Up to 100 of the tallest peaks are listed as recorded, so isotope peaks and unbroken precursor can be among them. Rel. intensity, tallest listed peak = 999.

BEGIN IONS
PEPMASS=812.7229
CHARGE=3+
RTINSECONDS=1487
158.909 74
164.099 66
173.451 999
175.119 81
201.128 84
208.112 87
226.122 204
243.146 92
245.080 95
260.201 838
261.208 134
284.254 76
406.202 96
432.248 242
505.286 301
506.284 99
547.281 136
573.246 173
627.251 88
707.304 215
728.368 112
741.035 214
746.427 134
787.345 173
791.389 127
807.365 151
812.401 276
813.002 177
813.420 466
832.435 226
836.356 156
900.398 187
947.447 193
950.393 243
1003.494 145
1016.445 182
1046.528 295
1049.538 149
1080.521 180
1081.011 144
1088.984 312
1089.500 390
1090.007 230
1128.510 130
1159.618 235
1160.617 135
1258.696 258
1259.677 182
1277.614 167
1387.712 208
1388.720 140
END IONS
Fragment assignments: 260.201 is y2, 1088.984 is b19²⁺, 1046.528 is y9, 1258.696 is y11, 950.393 is b8, 432.248 is y4, 1159.618 is y10, 832.435 is y7, 707.304 is b6, 1387.712 is y12, 226.122 is b2-NH3, 947.447 is y8, 836.356 is b7, 1388.720 is y12 13C, 547.281 is y5, 1160.617 is y10 13C, 406.202 is b3, 245.080 is int(ED), 243.146 is b2, 208.112 is y4-NH3²⁺
Putative peptide: KNYGEDENVEVIVDREN(+0.98)GDIK
Confidence in the match: 98%
Close rivals: none close
Mods: deamidation on N17
Calculated monoisotopic mass: 2435.1452 Da
Precursor error: +0.7 ppm
Backbone bonds with an ion: 14 of 20
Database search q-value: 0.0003
From protein: Transcription termination/antitermination protein NusA (nusA, D5RDJ3)
Residues the ladder does not order: K1-N2, G4-D6, R15-E16, G18-D19, I20-K21

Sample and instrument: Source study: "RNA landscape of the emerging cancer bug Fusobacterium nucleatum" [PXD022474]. Material from Fusobacterium nucleatum subsp. nucleatum ATCC 23726 was analysed. Sample details: strain: ATCC 23726. The enzyme used for digestion was trypsin. MS instrument: Orbitrap Fusion | fragmentation: HCD.